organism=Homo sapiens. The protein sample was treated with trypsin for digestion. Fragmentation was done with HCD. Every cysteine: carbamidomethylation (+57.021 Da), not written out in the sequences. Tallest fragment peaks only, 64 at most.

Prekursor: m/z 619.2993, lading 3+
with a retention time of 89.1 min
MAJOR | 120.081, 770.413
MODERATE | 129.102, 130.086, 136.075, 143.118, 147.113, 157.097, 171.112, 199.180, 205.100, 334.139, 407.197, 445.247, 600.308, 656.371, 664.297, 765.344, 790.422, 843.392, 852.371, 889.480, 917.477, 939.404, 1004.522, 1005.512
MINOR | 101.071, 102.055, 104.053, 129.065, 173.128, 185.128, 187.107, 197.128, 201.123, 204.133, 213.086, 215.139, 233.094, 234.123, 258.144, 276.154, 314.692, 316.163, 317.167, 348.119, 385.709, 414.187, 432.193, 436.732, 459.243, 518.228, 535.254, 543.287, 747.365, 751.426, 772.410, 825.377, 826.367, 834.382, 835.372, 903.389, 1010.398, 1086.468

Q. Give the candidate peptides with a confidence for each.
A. AVSRELNFSSTEQMEK
Posterior probability: 0.99

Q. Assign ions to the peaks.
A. 120.081 (imm F), 770.413 (b7), 852.371 (y7), 143.118 (a2), 939.404 (y8), 765.344 (y6), 147.113 (y1), 843.392 (y14++), 1004.522 (b9), 129.102 (y1-H2O), 171.112 (b2), 656.371 (b6), 664.297 (y5), 130.086 (y1-NH3), 917.477 (b8), 407.197 (y3), 889.480 (a8), 535.254 (y4), 187.107 (int. VS), 258.144 (b3), 276.154 (y2), 459.243 (b8++), 518.228 (y4-NH3), 385.709 (b7++), 102.055 (imm E), 101.071 (imm Q), 543.287 (b5), 104.053 (imm M), 1086.468 (y9)

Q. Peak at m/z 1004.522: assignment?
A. The ion b9 gives the peak at m/z 1004.522; it corresponds to the first 9 residues (AVSRELNFS), charge 1+.

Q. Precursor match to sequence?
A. The computed m/z is 619.3000; the error is therefore -1.1 ppm.

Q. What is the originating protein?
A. Retinal rod rhodopsin-sensitive cGMP 3',5'-cyclic phosphodiesterase subunit delta (PDE6D, O43924), residues 58 to 73.